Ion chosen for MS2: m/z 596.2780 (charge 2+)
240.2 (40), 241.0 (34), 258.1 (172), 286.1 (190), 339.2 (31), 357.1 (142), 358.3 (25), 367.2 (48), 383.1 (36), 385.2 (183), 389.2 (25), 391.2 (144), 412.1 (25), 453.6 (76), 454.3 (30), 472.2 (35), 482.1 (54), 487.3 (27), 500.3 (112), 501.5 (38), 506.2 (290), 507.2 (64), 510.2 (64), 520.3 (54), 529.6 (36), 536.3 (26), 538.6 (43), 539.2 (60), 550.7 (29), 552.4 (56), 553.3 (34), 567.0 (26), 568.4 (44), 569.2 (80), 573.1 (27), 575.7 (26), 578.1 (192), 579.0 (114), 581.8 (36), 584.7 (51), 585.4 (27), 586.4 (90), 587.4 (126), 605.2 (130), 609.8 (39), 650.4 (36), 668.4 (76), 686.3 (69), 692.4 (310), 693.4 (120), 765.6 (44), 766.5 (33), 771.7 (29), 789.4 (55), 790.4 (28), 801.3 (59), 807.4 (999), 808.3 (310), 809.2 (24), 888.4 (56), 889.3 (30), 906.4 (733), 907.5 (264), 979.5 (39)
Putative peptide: N[Deamidated]GIVDSVDSER (confidence 0.99)
Matched intensity: 71% | Source protein: DNA-directed RNA polymerase subunit beta (rpoB, A0A4Q0T5U3) | Measured neutral mass: 1190.541 Da | Order taken from the database: N1-I3, S9-R11
Explained peaks:
240.2 40 unknown
241.0 34 unknown
258.1 172 a3+
286.1 190 b3+
339.2 31 unknown
357.1 142 a4+
358.3 25 unknown
367.2 48 b4-H2O+
383.1 36 unknown
385.2 183 b4+
389.2 25 unknown
391.2 144 y3+
412.1 25 unknown
453.6 76 unknown
454.3 30 unknown
472.2 35 a5+
482.1 54 b5-H2O+
487.3 27 unknown
500.3 112 b5+
501.5 38 b5+ M+1
506.2 290 y4+
507.2 64 y4+ M+1
510.2 64 unknown
520.3 54 unknown
529.6 36 unknown
536.3 26 unknown
538.6 43 unknown
539.2 60 unknown
550.7 29 unknown
552.4 56 unknown
553.3 34 unknown
567.0 26 unknown
568.4 44 unknown
569.2 80 b6-H2O+
573.1 27 unknown
575.7 26 unknown
578.1 192 unknown
579.0 114 unknown
581.8 36 unknown
584.7 51 unknown
585.4 27 unknown
586.4 90 unknown
587.4 126 unknown
605.2 130 y5+
609.8 39 unknown
650.4 36 unknown
668.4 76 b7-H2O+
686.3 69 b7+
692.4 310 y6+
693.4 120 y6+ M+1
765.6 44 unknown
766.5 33 unknown
771.7 29 unknown
789.4 55 y7-H2O+
790.4 28 unknown
801.3 59 b8+
807.4 999 y7+
808.3 310 y7+ M+1
809.2 24 unknown
888.4 56 unknown
889.3 30 unknown
906.4 733 y8+
907.5 264 y8+ M+1
979.5 39 unknown

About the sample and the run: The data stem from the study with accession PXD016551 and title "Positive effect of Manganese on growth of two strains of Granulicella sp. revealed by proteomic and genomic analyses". Sampled organism(s): Granulicella sp. Recorded for this sample: strain: 5B5; genome: CP046444; material: cells (cytosolic protein extract); time: day 4 of growth; medium: PSYL5 medium. Digestion was done with trypsin. Spectra were recorded on LTQ Orbitrap Velos using CID fragmentation. Expect fragment mass errors of up to 0.5 m/z.